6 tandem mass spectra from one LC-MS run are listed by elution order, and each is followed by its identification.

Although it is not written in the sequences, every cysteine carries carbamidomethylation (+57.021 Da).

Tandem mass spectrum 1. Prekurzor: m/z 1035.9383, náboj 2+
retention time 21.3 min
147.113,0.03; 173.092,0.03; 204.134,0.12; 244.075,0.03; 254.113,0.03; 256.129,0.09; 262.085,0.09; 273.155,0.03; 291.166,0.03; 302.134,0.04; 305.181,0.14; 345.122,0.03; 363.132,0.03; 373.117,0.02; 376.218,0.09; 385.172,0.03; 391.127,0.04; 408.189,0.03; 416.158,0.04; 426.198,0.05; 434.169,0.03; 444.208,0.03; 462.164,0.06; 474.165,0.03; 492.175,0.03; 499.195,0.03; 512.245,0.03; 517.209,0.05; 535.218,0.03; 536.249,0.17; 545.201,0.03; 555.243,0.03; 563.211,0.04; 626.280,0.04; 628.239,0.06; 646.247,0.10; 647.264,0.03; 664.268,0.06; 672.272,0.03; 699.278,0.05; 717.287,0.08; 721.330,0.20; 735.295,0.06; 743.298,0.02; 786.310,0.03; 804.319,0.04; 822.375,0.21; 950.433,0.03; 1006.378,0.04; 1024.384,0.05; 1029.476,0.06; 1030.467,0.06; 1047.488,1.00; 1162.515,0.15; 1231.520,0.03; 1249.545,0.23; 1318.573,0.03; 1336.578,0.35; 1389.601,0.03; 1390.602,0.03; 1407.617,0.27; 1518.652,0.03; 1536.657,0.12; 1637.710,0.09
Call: ATTCTEASSDPQTGQCATGK
Confidence: high, 99%
Residues the ladder does not order: A1-T2, T3-C4, G14-Q15
Fragment annotation: 147.113: y(1) | 173.092: b(2) | 204.134: y(2) | 244.075: int(TC-H2O) | 256.129: b(3)-H2O | 262.085: int(TC) | 302.134: int(TEA) | 305.181: y(3) | 345.122: int(TTC-H2O) | 363.132: int(TTC) | 373.117: int(CTE-H2O) | 376.218: y(4) | 391.127: int(CTE) | 416.158: b(4)-H2O | 434.169: b(4) | 462.164: int(CTEA) | 492.175: int(TCTE) | 512.245: int(PQTGQ) | 517.209: b(5)-H2O | 535.218: b(5) | 536.249: y(5) | 646.247: b(6)-H2O | 672.272: int(PQTGQC) | 717.287: b(7)-H2O | 721.330: y(7) | 735.295: b(7) | 804.319: b(8)-H2O | 822.375: y(8) | 950.433: y(9) | 1006.378: b(10)-H2O | 1024.384: b(10) | 1029.476: y(10)-H2O | 1030.467: y(10)-NH3 | 1047.488: y(10) | 1162.515: y(11) | 1249.545: y(12) | 1318.573: y(13)-H2O | 1336.578: y(13) | 1389.601: y(14)-H2O | 1390.602: y(14)-H2O iso1 | 1407.617: y(14) | 1518.652: y(15)-H2O | 1536.657: y(15) | 1637.710: y(16)

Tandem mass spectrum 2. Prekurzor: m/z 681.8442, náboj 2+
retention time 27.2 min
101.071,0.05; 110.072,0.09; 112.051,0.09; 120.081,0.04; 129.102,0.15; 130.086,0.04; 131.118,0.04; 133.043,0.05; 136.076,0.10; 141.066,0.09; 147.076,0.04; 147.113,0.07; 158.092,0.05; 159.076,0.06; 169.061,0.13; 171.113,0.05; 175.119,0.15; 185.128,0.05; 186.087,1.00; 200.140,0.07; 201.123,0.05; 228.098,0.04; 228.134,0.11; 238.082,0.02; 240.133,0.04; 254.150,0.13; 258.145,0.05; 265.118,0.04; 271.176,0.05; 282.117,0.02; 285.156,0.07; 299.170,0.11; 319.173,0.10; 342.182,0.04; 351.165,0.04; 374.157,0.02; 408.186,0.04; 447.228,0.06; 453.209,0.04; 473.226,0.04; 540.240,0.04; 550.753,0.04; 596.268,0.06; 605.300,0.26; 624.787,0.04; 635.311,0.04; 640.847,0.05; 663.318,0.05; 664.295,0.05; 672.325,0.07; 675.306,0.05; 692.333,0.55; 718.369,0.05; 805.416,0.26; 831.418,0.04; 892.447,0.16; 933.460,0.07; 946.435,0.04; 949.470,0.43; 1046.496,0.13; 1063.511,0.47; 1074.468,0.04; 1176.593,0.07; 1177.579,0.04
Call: ANINGSLSGTQGSR selected as M+1
Confidence: high, 99%
Species: Giardia intestinalis; Residues the ladder does not order: A1-N2, G9-T10, G12-S13
Fragment annotation: 101.071: immonium Q | 141.066: int(GT-H2O) | 158.092: a(2) | 159.076: int(GT) | 169.061: b(2)-NH3 | 175.119: y(1) | 186.087: b(2) | 200.140: int(NI-CO) | 201.123: int(SL) | 228.134: int(NI) | 240.133: int(GSL-H2O) | 258.145: int(GSL) | 271.176: a(3) | 285.156: int(ING) | 299.170: b(3) | 319.173: y(3) | 447.228: y(4) | 453.209: b(5)-NH3 | 540.240: b(6)-NH3 | 605.300: y(6) | 675.306: y(7)-NH3 | 692.333: y(7) | 805.416: y(8) | 892.447: y(9) | 949.470: y(10) | 1046.496: y(11)-NH3 | 1063.511: y(11) | 1176.593: y(12)

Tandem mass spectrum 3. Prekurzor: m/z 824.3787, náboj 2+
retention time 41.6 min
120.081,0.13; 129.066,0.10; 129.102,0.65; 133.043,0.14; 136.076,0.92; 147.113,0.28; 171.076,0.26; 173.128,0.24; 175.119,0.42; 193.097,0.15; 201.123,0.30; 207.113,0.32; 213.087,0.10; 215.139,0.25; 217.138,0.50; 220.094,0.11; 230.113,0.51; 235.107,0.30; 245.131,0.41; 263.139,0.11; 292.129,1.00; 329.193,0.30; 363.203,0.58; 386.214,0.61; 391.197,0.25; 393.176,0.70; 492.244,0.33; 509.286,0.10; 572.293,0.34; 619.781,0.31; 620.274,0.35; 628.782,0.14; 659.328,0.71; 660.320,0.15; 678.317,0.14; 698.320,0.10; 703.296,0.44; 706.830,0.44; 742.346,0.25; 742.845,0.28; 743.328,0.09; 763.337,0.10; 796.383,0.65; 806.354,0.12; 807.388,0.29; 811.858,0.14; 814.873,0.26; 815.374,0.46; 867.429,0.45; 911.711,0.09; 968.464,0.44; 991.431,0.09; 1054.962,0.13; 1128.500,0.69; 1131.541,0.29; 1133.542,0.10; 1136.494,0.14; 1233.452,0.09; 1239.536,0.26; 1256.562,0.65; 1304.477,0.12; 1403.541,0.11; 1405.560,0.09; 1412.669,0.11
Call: YAGVQCTAHSWGPGR selected as M+1
Confidence: high, 99%
Species: Giardia intestinalis; Residues the ladder does not order: P13-G14
Fragment annotation: 129.066: int(AG) | 133.043: immonium C(cam) | 136.076: immonium Y | 175.119: y(1) | 207.113: a(2) | 235.107: b(2) | 292.129: b(3) | 329.193: y(3) | 363.203: a(4) | 386.214: y(4) | 391.197: b(4) | 572.293: y(5) | 619.781: y(11)-H2O^2 | 620.274: y(11)-NH3^2 | 628.782: y(11)^2 | 659.328: y(6) | 678.317: y(12)^2 | 698.320: y(13)-NH3^2 | 706.830: y(13)^2 | 742.346: y(14)^2 | 742.845: y(14)^2 iso1 | 796.383: y(7) | 814.873: precursor-H2O^2 | 815.374: precursor-H2O^2 iso1 | 867.429: y(8) | 968.464: y(9) | 1128.500: y(10) | 1239.536: y(11)-NH3 | 1256.562: y(11)

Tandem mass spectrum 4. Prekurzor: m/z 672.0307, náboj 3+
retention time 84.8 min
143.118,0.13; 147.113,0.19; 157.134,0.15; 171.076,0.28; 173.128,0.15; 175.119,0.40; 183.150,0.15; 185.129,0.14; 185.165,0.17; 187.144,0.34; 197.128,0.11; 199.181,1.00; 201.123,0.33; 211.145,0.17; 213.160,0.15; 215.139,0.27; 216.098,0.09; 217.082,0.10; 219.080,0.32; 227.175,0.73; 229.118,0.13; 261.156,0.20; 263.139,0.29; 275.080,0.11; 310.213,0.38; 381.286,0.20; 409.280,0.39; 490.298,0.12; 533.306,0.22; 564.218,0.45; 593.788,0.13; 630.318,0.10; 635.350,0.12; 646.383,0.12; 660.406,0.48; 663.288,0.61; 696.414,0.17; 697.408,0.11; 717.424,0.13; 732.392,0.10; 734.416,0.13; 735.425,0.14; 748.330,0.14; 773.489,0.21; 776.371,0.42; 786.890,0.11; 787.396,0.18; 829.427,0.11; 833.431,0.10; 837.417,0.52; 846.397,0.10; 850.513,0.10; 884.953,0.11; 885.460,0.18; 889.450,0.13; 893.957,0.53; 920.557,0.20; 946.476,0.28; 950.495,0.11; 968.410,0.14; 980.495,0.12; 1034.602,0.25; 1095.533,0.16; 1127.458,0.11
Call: ILLTNDDGHNFIGLTTLR selected as M+1
Confidence: high, 99%
Species: Giardia intestinalis; Residues the ladder does not order: N5-H9, G13-L14, T15-L17
Fragment annotation: 175.119: y(1) | 199.181: a(2) | 227.175: b(2) | 490.298: y(4) | 660.406: y(6) | 773.489: y(7) | 786.890: y(14)^2 | 787.396: y(14)^2 iso1 | 837.417: y(15)^2 | 884.953: y(16)-H2O^2 | 885.460: y(16)-H2O^2 iso1 | 893.957: y(16)^2 | 920.557: y(8) | 950.495: y(17)^2 | 1034.602: y(9)

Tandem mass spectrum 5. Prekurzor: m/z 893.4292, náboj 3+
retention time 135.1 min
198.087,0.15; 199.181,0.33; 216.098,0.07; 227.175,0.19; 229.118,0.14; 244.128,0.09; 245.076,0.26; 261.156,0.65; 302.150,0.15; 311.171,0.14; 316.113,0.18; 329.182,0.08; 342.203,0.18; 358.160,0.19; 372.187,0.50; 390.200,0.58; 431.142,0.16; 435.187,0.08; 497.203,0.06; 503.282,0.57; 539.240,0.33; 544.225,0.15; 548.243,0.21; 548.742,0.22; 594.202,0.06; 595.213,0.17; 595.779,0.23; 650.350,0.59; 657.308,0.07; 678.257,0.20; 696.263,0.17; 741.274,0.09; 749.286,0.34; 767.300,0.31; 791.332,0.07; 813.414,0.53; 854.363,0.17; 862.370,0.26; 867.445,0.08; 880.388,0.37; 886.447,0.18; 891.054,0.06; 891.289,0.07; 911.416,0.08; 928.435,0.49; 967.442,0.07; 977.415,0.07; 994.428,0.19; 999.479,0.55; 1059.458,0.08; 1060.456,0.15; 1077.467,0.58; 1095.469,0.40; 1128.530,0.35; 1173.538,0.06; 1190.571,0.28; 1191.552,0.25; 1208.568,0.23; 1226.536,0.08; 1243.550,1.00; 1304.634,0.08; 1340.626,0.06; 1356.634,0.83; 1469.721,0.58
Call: ATFDCTAINTIIIDEADYFIENK selected as M+1
Confidence: high, 99%
Species: Giardia intestinalis; Residues the ladder does not order: A1-D4, N22-K23
Fragment annotation: 198.087: int(NT-H2O) | 199.181: int(II-CO) | 216.098: int(NT) | 227.175: int(II) | 229.118: int(ID) | 244.128: y(2)-NH3 | 245.076: int(DE) | 261.156: y(2) | 302.150: b(3)-H2O | 311.171: int(INT-H2O) | 316.113: int(DEA) | 329.182: int(INT) | 342.203: int(IID) | 358.160: int(IDE) | 372.187: y(3)-H2O | 390.200: y(3) | 431.142: int(DEAD) | 435.187: b(4) | 497.203: int(ADYF) | 503.282: y(4) | 595.213: b(5) | 650.350: y(5) | 678.257: b(6)-H2O | 696.263: b(6) | 749.286: b(7)-H2O | 767.300: b(7) | 813.414: y(6) | 862.370: b(8)-H2O | 880.388: b(8) | 911.416: y(7)-NH3 | 928.435: y(7) | 977.415: b(9)-NH3 | 994.428: b(9) | 999.479: y(8) | 1077.467: b(10)-H2O | 1095.469: b(10) | 1128.530: y(9) | 1191.552: b(11)-NH3 | 1208.568: b(11) | 1226.536: y(10)-NH3 | 1243.550: y(10) | 1304.634: b(12)-NH3 | 1356.634: y(11) | 1469.721: y(12)

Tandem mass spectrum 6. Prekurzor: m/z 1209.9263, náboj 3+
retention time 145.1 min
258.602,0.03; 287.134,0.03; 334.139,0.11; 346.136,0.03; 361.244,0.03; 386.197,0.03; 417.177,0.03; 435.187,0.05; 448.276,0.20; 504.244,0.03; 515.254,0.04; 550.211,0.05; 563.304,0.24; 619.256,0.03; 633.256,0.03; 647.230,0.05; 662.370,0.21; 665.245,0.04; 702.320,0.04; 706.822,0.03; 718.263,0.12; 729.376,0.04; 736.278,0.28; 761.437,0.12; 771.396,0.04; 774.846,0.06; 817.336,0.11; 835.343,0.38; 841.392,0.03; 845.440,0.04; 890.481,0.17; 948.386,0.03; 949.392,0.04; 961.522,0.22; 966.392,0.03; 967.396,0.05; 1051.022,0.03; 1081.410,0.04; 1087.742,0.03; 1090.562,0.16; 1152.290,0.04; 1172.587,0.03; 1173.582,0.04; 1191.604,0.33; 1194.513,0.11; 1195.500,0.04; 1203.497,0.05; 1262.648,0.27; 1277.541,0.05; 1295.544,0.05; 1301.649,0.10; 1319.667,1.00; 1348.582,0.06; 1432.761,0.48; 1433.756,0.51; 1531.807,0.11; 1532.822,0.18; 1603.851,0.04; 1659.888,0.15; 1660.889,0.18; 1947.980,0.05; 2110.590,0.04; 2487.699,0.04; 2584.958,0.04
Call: DAFTDDAVMDLTASLIESAGAVIGATEAEVVDSITK selected as M+2
Confidence: high, 99%
Species: Giardia intestinalis; Residues the ladder does not order: D1-F3, A13-A19, G20-A21, I34-K36
Fragment annotation: 287.134: int(SAGA) | 334.139: b(3) | 361.244: y(3) | 417.177: b(4)-H2O | 435.187: b(4) | 448.276: y(4) | 550.211: b(5) | 563.304: y(5) | 647.230: b(6)-H2O | 662.370: y(6) | 665.245: b(6) | 718.263: b(7)-H2O | 736.278: b(7) | 761.437: y(7) | 817.336: b(8)-H2O | 835.343: b(8) | 890.481: y(8) | 948.386: b(9)-H2O | 949.392: b(9)-H2O iso1 | 961.522: y(9) | 966.392: b(9) | 967.396: b(9) iso1 | 1081.410: b(10) | 1090.562: y(10) | 1173.582: y(11)-H2O | 1191.604: y(11) | 1194.513: b(11) | 1262.648: y(12) | 1277.541: b(12)-H2O | 1295.544: b(12) | 1301.649: y(13)-H2O | 1319.667: y(13) | 1348.582: b(13)-H2O | 1432.761: y(14) | 1433.756: y(14) iso1 | 1531.807: y(15) | 1532.822: y(15) iso1 | 1659.888: y(17) | 1660.889: y(17) iso1

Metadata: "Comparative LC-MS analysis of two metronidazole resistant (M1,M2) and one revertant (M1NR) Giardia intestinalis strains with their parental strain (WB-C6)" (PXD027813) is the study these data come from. organism=Giardia lamblia ATCC 50803. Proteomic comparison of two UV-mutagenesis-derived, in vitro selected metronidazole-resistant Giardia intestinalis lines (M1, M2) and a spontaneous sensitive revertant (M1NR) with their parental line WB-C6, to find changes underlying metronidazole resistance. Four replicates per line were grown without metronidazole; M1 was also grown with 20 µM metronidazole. Sample conditions: material: trophozoite cells; medium: TYI-S-33; strain: WB-C6; genotype: parental, metronidazole sensitive. Protease for the digest: trypsin. The measurements used Q Exactive Plus as the mass spectrometer and HCD for fragmentation.